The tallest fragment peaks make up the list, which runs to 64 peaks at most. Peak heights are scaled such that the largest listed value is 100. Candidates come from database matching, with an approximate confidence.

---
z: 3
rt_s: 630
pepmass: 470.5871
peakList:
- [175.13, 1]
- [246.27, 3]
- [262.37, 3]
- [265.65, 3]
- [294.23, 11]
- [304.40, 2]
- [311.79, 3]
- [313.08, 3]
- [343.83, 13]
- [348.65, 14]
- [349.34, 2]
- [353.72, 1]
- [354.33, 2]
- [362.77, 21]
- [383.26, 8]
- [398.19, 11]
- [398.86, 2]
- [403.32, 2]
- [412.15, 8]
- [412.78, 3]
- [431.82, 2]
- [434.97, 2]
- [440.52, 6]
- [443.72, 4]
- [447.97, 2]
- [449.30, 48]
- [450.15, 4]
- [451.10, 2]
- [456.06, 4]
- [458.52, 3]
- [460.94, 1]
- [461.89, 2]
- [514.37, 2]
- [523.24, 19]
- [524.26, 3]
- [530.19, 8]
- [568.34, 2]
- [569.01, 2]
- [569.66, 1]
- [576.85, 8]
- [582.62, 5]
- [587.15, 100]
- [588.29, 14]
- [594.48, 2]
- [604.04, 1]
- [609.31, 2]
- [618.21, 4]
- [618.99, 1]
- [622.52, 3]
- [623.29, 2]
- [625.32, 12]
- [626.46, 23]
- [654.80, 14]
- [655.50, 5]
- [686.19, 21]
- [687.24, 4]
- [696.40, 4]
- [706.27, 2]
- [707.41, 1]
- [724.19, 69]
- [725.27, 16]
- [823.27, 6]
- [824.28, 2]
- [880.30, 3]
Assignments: 383.26 = y3 +HAR; 530.19 = y4 +M(ox); 587.15 = y5 +G; 294.23 = y5++; 686.19 = y6 +V; 343.83 = y6++; 576.85 = y10++; 626.46 = y11++ +V; 654.80 = y12++ +G; 625.32 = b6; 313.08 = b6++; 724.19 = b7 +V; 362.77 = b7++; 823.27 = b8 +V; 412.15 = b8++; 880.30 = b9 +G; 582.62 = b11++ +M(ox)H; 706.27 = b7-H2O; 588.29 = y5 isotope; 687.24 = y6 isotope; 707.41 = b7-H2O isotope; 725.27 = b7 isotope; 824.28 = b8 isotope
Top hit: TGVRPNVVGM(ox)HAR
Posterior probability: 99%
Modifications: oxidation on M10 | Calculated monoisotopic mass: 1408.7358 Da | Precursor mass error: +2.6 ppm | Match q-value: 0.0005 | From protein: Aldehyde-alcohol dehydrogenase (C8U37_1337, A0A2T5I843) | Residues: 304-316 | Organism: Trichococcus patagoniensis | Order not fixed by the main ion series: R4-N6, A12-R13

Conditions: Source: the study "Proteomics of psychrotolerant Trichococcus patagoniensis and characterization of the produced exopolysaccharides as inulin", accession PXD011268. The specimen is from Trichococcus patagoniensis. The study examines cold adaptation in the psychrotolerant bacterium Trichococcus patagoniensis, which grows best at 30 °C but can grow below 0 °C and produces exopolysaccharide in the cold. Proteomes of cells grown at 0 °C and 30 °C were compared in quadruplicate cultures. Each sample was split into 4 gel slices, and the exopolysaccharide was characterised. The sample: strain: DSM 18806T; material: cells; treatment: growth at 30 °C; extract: French press lysate, in-gel tryptic digest; fraction: gel slice a. Proteins were proteolysed with trypsin. Instrument: LTQ Orbitrap, CID. Fragments were measured at unit resolution, so match them within 0.5 m/z.